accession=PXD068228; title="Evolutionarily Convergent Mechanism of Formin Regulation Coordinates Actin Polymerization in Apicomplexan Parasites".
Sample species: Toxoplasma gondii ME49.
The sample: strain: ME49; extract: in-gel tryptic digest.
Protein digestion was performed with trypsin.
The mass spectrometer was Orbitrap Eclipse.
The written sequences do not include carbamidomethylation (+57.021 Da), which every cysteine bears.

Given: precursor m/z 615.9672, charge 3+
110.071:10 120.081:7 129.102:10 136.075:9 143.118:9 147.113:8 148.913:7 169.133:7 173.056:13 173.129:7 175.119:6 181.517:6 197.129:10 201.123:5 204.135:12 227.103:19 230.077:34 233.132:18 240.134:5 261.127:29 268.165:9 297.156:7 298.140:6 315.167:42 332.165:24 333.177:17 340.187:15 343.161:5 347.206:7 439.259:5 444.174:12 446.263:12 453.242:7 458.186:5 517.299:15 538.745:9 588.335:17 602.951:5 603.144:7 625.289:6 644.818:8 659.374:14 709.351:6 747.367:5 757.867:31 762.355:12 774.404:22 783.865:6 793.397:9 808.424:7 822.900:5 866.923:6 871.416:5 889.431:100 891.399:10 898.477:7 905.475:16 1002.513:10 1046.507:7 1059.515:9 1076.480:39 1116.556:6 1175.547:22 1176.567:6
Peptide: M[+15.9949]LAPEIVGQEHYDTAR
Assignment confidence: 99%
Lower-ranked matches: none found
Monoisotopic mass: 1844.8727 Da | Error: +3.8 ppm | Matched intensity: 34% | Cleavages seen: 10 of 15 | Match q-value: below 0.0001 | Protein's organism: Toxoplasma gondii
Ion assignments: 175.12: y(1) | 347.21: y(3) | 625.29: y(5) | 762.36: y(6) | 891.40: y(7) | 1076.48: y(9) | 538.75: y(9)++ | 1175.55: y(10) | 644.82: y(11)++ | 757.87: y(13)++ | 261.13: b(2) | 332.17: b(3) | 197.13: b(2)-CH4SO | 268.17: b(3)-CH4SO | 233.13: a(2) | 298.14: internal APE | 340.19: internal PEI | 439.26: internal PEIV | 110.07: H immonium | 136.08: Y immonium
Probable second peptide in the scan: DGGIDDAAAIEGK (2+), giving 147.11: y(1) | 173.06: b(2) | 204.14: y(2) | 230.08: b(3) | 333.18: y(3) | 343.16: b(4) | 446.26: y(4) | 458.19: b(5) | 517.30: y(5) | 588.34: y(6) | 659.37: y(7) | 774.40: y(8) | 889.43: y(9) | 1002.51: y(10) | 1116.56: y(12)